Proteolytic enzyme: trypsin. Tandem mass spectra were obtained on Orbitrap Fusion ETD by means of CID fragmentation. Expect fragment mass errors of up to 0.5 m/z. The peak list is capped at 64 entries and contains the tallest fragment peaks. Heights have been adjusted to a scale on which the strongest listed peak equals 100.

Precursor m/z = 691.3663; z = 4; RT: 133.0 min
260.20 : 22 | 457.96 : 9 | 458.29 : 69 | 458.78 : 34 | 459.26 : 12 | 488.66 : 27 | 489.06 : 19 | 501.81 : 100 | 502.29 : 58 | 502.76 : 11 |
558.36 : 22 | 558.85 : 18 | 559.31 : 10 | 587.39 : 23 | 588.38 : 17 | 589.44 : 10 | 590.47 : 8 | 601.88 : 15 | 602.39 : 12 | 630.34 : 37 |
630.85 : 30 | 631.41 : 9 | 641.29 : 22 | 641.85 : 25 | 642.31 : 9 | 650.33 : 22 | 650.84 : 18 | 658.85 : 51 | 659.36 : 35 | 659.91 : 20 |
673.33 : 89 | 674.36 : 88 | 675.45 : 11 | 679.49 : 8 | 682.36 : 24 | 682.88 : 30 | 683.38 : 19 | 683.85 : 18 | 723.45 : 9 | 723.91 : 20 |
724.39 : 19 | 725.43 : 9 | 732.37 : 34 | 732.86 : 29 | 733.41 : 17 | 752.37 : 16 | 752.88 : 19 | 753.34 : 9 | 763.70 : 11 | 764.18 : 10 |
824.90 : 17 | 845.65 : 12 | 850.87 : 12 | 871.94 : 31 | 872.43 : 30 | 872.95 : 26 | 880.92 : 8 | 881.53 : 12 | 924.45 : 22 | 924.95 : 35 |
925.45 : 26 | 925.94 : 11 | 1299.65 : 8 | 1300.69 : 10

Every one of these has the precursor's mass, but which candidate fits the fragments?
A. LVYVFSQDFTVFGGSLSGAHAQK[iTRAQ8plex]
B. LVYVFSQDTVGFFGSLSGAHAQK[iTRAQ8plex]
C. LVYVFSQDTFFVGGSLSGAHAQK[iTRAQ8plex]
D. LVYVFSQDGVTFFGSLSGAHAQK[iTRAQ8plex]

A - LVYVFSQDFTVFGGSLSGAHAQK[iTRAQ8plex].

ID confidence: almost certain
Fragment annotation:
  458.29 y6++
  501.81 y7++
  558.36 y8++
  601.88 y9++
  630.34 y10++
  650.33 y3 or b11++
  658.85 y11++
  732.37 y12++
  752.88 b13++
  763.70 y19+++
  824.90 b15++
  871.94 b16-H2O++
  880.92 b16++
  924.95 b17++
  1299.65 b11